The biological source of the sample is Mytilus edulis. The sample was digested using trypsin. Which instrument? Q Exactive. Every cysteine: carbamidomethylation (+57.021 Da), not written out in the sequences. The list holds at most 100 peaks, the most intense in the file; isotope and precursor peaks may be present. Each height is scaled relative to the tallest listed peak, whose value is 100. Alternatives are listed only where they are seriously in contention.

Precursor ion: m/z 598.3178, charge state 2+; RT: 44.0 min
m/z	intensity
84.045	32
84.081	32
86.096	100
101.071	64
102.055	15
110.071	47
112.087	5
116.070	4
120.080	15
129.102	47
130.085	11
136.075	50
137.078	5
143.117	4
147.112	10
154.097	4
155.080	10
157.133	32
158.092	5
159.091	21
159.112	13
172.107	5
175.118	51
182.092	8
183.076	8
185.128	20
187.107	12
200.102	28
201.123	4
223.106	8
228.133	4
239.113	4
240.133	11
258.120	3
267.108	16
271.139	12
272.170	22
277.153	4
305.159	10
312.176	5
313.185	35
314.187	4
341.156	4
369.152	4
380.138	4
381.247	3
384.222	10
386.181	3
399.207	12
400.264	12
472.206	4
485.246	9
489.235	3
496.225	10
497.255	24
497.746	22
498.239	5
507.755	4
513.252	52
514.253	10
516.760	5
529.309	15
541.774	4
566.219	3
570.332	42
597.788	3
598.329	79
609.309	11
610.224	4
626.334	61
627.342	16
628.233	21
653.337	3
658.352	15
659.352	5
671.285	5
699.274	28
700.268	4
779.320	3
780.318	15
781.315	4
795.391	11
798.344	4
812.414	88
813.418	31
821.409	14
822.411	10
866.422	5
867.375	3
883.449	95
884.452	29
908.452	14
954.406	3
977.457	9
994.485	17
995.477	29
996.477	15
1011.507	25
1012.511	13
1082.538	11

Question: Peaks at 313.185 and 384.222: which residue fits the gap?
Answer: The spacing comes out at 71.037. That corresponds to alanine (A), residue mass 71.037.

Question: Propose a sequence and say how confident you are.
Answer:
1) LAQAWLNSHR (prob. 99%)

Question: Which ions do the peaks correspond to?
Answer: 175.118 -> y1 | 312.176 -> y2 | 399.207 -> y3 | 513.252 -> y4 | 626.334 -> y5 | 812.414 -> y6 | 883.449 -> y7 | 1011.507 -> y8 | 1082.538 -> y9 | 541.774 -> y9²⁺ | 185.128 -> b2 | 313.185 -> b3 | 384.222 -> b4 | 158.092 -> y1-NH3 | 496.225 -> y4-NH3 | 609.309 -> y5-NH3 | 305.159 -> y5-NH3²⁺ | 795.391 -> y6-NH3 | 866.422 -> y7-NH3 | 994.485 -> y8-NH3 | 497.255 -> y8-H2O²⁺ | 497.746 -> y8-NH3²⁺ | 157.133 -> a2 | 172.107 -> int AQ-CO | 200.102 -> int AQ | 228.133 -> int LN | 258.120 -> int AW | 271.139 -> int AQA | 386.181 -> int QAW | 485.246 -> int AWLN | 84.045 -> Q-NH3 immonium | 86.096 -> L/I immonium | 101.071 -> Q immonium | 110.071 -> H immonium | 112.087 -> R-NH3 immonium | 159.091 -> W immonium | 314.187 -> b3 isotope | 514.253 -> y4 isotope | 627.342 -> y5 isotope | 813.418 -> y6 isotope | 884.452 -> y7 isotope | 1012.511 -> y8 isotope

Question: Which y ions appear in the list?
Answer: y1, y2, y3, y4, y5, y6, y7, y8 and y9.